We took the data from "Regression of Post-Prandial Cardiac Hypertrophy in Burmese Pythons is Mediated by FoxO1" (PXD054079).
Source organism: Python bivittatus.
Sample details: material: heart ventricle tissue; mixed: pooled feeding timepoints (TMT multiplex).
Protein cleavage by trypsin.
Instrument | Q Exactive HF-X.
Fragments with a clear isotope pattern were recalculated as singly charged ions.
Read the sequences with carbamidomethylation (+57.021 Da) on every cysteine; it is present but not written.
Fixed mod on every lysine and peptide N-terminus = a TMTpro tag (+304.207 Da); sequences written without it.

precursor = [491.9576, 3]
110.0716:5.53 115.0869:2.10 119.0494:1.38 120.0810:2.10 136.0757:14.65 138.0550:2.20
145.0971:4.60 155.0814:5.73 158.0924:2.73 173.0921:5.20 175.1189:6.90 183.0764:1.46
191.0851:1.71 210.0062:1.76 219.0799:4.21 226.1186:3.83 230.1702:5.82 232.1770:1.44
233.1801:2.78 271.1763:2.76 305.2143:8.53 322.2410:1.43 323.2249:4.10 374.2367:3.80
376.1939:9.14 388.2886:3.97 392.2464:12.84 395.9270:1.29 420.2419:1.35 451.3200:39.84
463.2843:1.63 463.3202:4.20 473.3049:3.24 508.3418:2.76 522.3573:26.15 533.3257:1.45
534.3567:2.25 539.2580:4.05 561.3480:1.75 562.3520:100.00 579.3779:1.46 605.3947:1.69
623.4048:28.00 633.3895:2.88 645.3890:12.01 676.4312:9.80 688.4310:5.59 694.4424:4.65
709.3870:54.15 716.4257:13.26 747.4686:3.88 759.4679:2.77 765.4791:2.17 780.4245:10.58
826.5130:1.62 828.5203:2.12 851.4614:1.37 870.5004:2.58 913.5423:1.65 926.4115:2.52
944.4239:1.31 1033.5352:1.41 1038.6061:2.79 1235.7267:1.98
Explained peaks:
AT-CO internal 145.0971
AT-H2O internal 155.0814
AT internal 173.0921
AM[Oxidation]-CO internal 191.0851
AM[Oxidation] internal 219.0799
whole tag 305.2143
y5-H2O^2 374.2367
b1 392.2464
y1 451.3200
a2 463.3202
b2-H2O 473.3049
y2 522.3573
a3 534.3567
b3 562.3520
y3-H2O 605.3947
y3 623.4048
b4-CH4SO 645.3890
y4-H2O 676.4312
y4 694.4424
b4 709.3870
b5-CH4SO 716.4257
y5-H2O 747.4686
y5 765.4791
b5 780.4245
b6 851.4614
Likeliest peptide: SVAM[Oxidation]AATAK
Posterior probability: 99%
Mods: oxidation on M4
Theoretical neutral mass: 1472.8518 Da
Precursor error: -0.6 ppm
Explained intensity: 75%
Source protein: 15-hydroxyprostaglandin dehydrogenase [NAD(+)] (HPGD, A0A9F2QZZ5)
Protein positions: 164-172
Taxon: Python bivittatus
Residues the ladder does not order: V2-A3